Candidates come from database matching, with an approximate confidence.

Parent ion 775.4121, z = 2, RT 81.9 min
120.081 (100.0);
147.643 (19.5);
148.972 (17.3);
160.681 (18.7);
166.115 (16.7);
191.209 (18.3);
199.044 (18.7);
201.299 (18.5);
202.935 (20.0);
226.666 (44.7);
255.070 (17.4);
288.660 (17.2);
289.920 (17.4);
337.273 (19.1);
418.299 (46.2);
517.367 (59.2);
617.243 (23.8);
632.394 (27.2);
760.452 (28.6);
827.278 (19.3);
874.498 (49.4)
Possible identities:
* [TMTpro]-LVDQNIFSFY	very strong, 99%
Modified residues: a TMTpro tag on the N-terminus; Elemental formula: C68[13C]7H109N13[15N]2O20; Theoretical neutral mass: 1548.8149 Da; Precursor error: -3.4 ppm; Bonds covered: 5 of 9; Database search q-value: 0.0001; Organism: Homo sapiens; Peptide ends: one end was not made by the enzyme; Order not shown by the fragments: I6-Y10
What each peak is:
120.081 (100.0) = imm F;
147.643 (19.5) = n/a;
148.972 (17.3) = n/a;
160.681 (18.7) = n/a;
166.115 (16.7) = n/a;
191.209 (18.3) = n/a;
199.044 (18.7) = n/a;
201.299 (18.5) = n/a;
202.935 (20.0) = n/a;
226.666 (44.7) = n/a;
255.070 (17.4) = n/a;
288.660 (17.2) = n/a;
289.920 (17.4) = n/a;
337.273 (19.1) = n/a;
418.299 (46.2) = b1;
517.367 (59.2) = b2;
617.243 (23.8) = n/a;
632.394 (27.2) = b3;
760.452 (28.6) = b4;
827.278 (19.3) = n/a;
874.498 (49.4) = b5

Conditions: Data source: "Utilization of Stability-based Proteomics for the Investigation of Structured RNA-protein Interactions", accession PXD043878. Biological source: Homo sapiens. Experimental condition: strain: LNCaP; material: nuclear lysate. The proteins were cleaved with trypsin. Spectra were acquired by HCD fragmentation; the instrument was Orbitrap Exploris 480.